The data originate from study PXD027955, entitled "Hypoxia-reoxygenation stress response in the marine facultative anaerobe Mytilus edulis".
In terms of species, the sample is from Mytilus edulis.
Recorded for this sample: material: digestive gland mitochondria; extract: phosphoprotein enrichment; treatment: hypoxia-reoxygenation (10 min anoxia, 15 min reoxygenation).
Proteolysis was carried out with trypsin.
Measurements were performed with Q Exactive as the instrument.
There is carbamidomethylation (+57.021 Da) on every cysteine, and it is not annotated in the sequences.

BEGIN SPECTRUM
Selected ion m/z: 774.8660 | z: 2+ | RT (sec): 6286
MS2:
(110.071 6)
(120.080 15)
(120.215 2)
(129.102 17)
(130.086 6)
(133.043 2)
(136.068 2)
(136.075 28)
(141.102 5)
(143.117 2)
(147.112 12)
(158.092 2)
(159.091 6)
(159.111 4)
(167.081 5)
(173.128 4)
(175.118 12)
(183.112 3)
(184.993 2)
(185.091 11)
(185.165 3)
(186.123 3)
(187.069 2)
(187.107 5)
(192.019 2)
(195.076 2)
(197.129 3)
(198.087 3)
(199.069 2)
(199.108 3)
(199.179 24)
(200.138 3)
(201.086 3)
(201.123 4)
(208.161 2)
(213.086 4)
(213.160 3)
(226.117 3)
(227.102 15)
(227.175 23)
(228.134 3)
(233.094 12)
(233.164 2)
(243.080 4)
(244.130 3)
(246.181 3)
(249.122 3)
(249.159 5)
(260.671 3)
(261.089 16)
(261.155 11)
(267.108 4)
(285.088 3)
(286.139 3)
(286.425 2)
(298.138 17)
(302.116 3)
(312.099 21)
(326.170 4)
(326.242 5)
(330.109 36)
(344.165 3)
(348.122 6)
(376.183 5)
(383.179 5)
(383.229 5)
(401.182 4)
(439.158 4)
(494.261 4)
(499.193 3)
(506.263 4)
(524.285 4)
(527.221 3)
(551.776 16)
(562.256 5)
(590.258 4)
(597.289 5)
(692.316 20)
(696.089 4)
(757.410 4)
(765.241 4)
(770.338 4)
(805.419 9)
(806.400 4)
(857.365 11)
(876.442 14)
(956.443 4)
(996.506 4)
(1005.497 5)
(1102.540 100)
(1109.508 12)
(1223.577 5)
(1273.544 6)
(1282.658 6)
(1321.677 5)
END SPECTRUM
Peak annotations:
147.11 → y1+
246.18 → y2+
506.26 → y4+
805.42 → y7+
876.44 → y8+
1005.50 → y9+
1102.54 → y10+
551.78 → y10++
261.09 → b2+
348.12 → b3+
129.10 → y1-H2O+
130.09 → y1-NH3+
243.08 → b2-H2O+
330.11 → b3-H2O+
233.09 → a2+
298.14 → internal PEA
326.17 → internal VPE
597.29 → internal PEAIGE
Peptide call: EMSVPEAIGEMEVK [high]
Mods: none | Share of listed intensity explained: 40% | Backbone bonds with an ion: 9 of 13 | Protein match: SLC8A (MEDL_14092, A0A8S3QRW6) | Residues: 531-544 | Order not fixed by the main ion series: E1-M2, I8-E10, M11-E12